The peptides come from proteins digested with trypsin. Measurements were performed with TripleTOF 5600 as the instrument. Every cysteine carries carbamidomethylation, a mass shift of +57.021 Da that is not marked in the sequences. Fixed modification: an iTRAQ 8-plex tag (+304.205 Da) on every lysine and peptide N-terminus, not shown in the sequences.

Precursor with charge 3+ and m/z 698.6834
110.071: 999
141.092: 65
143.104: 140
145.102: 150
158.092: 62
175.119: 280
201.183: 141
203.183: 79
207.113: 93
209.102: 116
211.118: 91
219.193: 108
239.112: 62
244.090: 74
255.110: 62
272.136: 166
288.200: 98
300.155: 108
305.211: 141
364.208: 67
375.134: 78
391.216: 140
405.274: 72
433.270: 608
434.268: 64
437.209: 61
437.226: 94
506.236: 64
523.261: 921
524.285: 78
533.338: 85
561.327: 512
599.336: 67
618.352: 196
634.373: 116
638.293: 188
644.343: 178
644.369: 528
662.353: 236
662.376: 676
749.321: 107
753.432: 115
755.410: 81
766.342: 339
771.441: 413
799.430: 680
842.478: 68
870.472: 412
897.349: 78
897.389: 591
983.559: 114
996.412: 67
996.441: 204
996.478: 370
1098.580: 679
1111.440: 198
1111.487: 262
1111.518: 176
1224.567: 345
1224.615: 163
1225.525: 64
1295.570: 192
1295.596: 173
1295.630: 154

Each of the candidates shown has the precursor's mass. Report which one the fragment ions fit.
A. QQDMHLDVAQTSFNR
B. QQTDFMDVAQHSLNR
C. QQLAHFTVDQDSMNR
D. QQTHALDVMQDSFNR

Option D.

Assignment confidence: almost certain, 99%
Fragment assignments:
110.071 → imm(H)
158.092 → y(1)-NH3
175.119 → y(1)
209.102 → int. HA
211.118 → int. TH-CO
239.112 → int. TH
244.090 → int. QD
272.136 → y(2)-NH3
300.155 → int. ALD
305.211 → cleaved tag
375.134 → int. MQD
391.216 → b(4)-H2O++
405.274 → a(1)
433.270 → b(1)
506.236 → y(4)-NH3
523.261 → y(4)
533.338 → a(2)
561.327 → b(2)
599.336 → b(8)++
634.373 → a(3)
638.293 → y(5)
644.369 → b(3)-H2O
662.376 → b(3)
749.321 → y(6)-NH3
766.342 → y(6)
771.441 → a(4)
799.430 → b(4)
842.478 → a(5)
870.472 → b(5)
897.389 → y(7)
983.559 → b(6)
996.441 → y(8)
1098.580 → b(7)
1111.487 → y(9)
1224.567 → y(10)
1295.596 → y(11)